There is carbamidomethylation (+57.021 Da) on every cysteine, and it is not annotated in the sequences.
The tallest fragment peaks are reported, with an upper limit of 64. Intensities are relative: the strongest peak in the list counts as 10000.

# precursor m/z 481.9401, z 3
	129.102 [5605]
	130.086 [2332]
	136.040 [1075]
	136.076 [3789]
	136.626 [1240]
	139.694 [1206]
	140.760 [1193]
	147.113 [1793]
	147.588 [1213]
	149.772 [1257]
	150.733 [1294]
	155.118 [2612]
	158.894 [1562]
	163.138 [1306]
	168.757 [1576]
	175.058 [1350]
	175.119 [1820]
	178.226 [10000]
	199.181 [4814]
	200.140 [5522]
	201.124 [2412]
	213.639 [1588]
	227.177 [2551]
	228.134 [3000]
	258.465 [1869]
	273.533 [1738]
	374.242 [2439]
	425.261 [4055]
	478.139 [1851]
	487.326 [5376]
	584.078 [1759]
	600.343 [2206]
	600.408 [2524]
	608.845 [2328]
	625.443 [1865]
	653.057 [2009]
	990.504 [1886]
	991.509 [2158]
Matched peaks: 129.102 is b2++, 130.086 is y1-NH3, 147.113 is y1, 374.242 is y3, 487.326 is y4, 600.343 is b5, 600.408 is y5
Peptide call: KKDVEDELINLK
Certainty: 99%
Mods: none; Matched intensity: 23%; Bonds covered: 6 of 11; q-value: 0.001; Protein: E3 ubiquitin protein ligase (PBANKA_0102200, A0A509ADN4); Protein positions: 645-656; Protein's organism: Plasmodium berghei; Measured neutral mass: 1442.798 Da; Order not shown by the fragments: D3-E5, D6-E7, N10-L11

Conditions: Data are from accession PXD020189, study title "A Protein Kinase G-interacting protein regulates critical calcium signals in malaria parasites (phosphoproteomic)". The sample was prepared from Plasmodium berghei ANKA. Recorded for this sample: strain: ANKA. Protein cleavage by trypsin. Mass spectrometer: Orbitrap Fusion Lumos.